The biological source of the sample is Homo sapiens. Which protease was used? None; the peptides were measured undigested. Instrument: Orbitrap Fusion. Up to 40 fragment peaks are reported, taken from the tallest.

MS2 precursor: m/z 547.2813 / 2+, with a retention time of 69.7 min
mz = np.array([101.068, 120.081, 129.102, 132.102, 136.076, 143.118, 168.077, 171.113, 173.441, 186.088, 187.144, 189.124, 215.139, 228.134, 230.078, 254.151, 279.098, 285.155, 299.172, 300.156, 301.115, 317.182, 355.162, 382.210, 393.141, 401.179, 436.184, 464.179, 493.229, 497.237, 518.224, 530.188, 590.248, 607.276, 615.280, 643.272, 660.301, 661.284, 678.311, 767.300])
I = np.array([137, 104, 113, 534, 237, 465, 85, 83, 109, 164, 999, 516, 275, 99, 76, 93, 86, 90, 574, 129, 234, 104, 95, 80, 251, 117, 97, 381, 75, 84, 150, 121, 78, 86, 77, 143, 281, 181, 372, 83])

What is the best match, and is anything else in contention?
TIYDNAVQGL - 99%

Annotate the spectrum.
a2	187.144
y3-H2O	299.172
y1	132.102
y2	189.124
int. YDNA	464.179
b6	678.311
b6-H2O	660.301
b2	215.139
int. YDN	393.141
imm(Y)	136.076
int. DNA	301.115
b6-NH3	661.284
int. NA	186.088
y3-NH3	300.156
y3	317.182
int. VQ	228.134
int. NAV	285.155
b5	607.276
int. YD	279.098
y2-H2O	171.113
b5-NH3	590.248
int. DN	230.078
b4	493.229

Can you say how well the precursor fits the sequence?
The m/z calculates to 547.2798, so the error is +2.7 ppm.

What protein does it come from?
Leucine-rich repeat-containing protein 59 (LRRC59, Q96AG4), residues 282 to 291.

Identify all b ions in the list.
b2, b4, b5 and b6.